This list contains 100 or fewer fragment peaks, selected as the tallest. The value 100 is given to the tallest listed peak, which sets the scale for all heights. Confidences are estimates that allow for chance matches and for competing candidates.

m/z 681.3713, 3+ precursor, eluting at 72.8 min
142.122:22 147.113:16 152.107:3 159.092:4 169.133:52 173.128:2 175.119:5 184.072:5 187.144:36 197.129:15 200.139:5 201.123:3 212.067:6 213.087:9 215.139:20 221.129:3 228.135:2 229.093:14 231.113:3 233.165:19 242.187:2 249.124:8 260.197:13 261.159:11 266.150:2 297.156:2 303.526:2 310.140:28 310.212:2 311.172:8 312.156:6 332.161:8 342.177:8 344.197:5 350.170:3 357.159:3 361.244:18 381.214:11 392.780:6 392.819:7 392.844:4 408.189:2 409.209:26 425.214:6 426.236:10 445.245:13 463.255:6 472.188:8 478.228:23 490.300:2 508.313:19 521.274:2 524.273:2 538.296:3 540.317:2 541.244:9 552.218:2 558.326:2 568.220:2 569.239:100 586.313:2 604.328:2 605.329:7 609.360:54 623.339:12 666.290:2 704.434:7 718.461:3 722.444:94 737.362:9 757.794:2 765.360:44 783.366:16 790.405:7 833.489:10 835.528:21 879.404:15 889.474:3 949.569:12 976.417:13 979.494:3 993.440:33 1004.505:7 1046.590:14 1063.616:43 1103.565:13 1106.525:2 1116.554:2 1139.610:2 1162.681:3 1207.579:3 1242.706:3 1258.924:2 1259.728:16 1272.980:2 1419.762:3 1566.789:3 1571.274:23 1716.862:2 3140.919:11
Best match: ITPPDVC(+57.02)PVNNLLTFTIK
ID confidence: 99%
Modified residues: carbamidomethylation on C7; Bonds covered: 14 of 17; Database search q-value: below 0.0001; Observed mass: 2041.092 Da; Stretches of unproven order: I1-T2, P3-D5
Peak assignments:
  569.239 int. PPDVC(+57.02)
  722.444 y6
  609.360 y5
  765.360 b7-18
  1063.616 y9
  187.144 a2
  310.140 int. PPD
  409.209 int. PPDV
  835.528 y7
  215.139 b2
  508.313 y4
  361.244 y3
  147.113 y1
  783.366 b7
  1259.728 y11
  197.129 b2-18
  229.093 int. NN
  1046.590 y9-17
  260.197 y2
  949.569 y8
  623.339 b6
  213.087 int. PD
  332.161 int. TFT-18
  472.188 int. PDVC(+57.02)
  311.172 int. PVN
  342.177 int. NNL
  249.124 int. TF
  704.434 y6-18
  605.329 b6-18
  312.156 int. PDV
  425.214 int. PVNN
  463.255 int. LTFT
  200.139 int. NL-28
  221.129 int. TF-28
  1419.762 y12
  1242.706 y11-17
  350.170 int. TFT
  231.113 int. TF-18
  538.296 int. PVNNL
  357.159 int. VC(+57.02)P
  979.494 b9
  1162.681 y10
  1207.579 b11
  228.135 int. NL
  242.187 y2-18
  666.290 int. PPDVC(+57.02)P
  524.273 b5
  490.300 y4-18

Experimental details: The sample material stems from Schistosoma mansoni. The sample: material: esophageal fragment; time: adult, 45 days after mouse infection. The peptides come from proteins digested with trypsin.